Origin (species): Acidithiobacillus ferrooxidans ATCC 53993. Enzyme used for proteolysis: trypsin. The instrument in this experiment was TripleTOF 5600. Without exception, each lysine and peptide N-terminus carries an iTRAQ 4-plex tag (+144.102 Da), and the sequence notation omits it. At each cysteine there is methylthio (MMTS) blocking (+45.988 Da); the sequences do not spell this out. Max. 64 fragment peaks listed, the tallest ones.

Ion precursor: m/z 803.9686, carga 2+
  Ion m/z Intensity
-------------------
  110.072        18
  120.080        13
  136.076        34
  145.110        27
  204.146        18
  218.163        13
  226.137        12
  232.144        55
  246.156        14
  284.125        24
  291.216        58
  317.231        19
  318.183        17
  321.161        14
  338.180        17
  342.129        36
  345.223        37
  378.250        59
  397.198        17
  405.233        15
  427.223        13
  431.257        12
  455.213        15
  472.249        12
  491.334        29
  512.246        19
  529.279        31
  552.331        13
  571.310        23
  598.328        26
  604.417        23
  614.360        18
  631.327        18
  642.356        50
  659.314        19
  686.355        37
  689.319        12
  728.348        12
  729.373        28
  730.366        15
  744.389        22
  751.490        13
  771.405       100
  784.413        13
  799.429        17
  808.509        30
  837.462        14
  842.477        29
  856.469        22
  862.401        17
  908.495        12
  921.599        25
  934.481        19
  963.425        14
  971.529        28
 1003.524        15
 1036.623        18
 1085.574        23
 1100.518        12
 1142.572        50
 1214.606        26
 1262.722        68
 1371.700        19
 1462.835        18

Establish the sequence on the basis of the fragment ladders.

Taking the precursor at m/z 803.9686 with its charge of 2+, we get a neutral mass of 1605.923 Da.

For the y series, read from the C-terminus and start from water plus a proton (19.018):
y1 291.216: +272.198 = K(+144.10)
y2 378.250: +87.034 = S
y3 491.334: +113.084 = L/I
y4 604.417: +113.083 = L/I
y5 751.490: +147.073 = F
y6 808.509: +57.019 = G
y7 921.599: +113.090 = L/I
y8 1036.623: +115.024 = D
y10 1262.722: +226.099 = perhaps E + P (order unknown)
The gap from the last y ion to the whole peptide (MH+) is 344.21, which corresponds to perhaps L/I + S, or T + V, after taking off the terminal +144.10 (order unknown)

b series (read from the N-terminus; start 1.007, a proton):
b1 232.144: +231.137 = S with the terminal +144.10
b2 345.223: +113.079 = L/I
b(n) 686.355: +341.132 = an unassigned stretch
b(n) 799.429: +113.074 = L/I
b(n) 856.469: +57.040 = G
b(n) 1003.524: +147.055 = F

What the steps support is SL<226.099>DLGFLLSK; they leave the rest open. I and L are not distinguished.

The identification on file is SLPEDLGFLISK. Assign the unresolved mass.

226.099 = PE (calculated 226.095)
Total: 1605.922 Da calculated, 1605.923 Da from the precursor.

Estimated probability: 0.99
Assignments: y1 291.216 | y2 378.250 | y3 491.334 | y4 604.417 | y5 751.490 | y6 808.509 | y7 921.599 | y8 1036.623 | y10 1262.722 | b1 232.144 | b2 345.223 | b5 686.355 | b6 799.429 | b7 856.469 | b8 1003.524 | a1 204.146 | a2 317.231 | LGF internal 318.183 | LPED internal 455.213 | immonium F 120.080 | whole tag 145.110